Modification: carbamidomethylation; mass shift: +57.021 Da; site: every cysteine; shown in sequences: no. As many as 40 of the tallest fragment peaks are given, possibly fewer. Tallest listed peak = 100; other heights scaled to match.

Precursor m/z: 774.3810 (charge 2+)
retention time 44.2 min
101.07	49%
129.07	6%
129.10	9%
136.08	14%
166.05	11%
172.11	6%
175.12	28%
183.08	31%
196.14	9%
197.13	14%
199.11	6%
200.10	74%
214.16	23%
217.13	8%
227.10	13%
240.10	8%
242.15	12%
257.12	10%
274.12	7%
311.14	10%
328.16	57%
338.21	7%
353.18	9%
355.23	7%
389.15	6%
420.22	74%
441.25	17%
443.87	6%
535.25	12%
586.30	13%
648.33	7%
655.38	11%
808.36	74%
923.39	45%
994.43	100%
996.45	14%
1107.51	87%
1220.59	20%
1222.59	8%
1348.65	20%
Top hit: AQQLLADCLDSSAR - firm, 99%
Monoisotopic mass: 1546.7410 Da
Error: +4.2 ppm
Cleavages seen: 10 of 13
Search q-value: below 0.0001
Neutral mass: 1546.747 Da
Identified fragments: y1 = 175.12 | y4 = 420.22 | y5 = 535.25 | y6 = 648.33 | y7 = 808.36 | y8 = 923.39 | y9 = 994.43 | y10 = 1107.51 | y11 = 1220.59 | y12 = 1348.65 | b2 = 200.10 | b3 = 328.16 | b4 = 441.25 | b2-NH3 = 183.08 | b3-NH3 = 311.14 | a2 = 172.11 | internal QL-CO = 214.16 | internal QL = 242.15 | internal QQ = 257.12 | internal QLL = 355.23 | internal DCL = 389.15 | Imm-Q = 101.07

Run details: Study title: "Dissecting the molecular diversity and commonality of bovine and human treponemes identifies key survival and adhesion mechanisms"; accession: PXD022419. Experimental condition: material: cell pellet. Digestion of the proteins employed trypsin. The spectra were recorded on Q Exactive.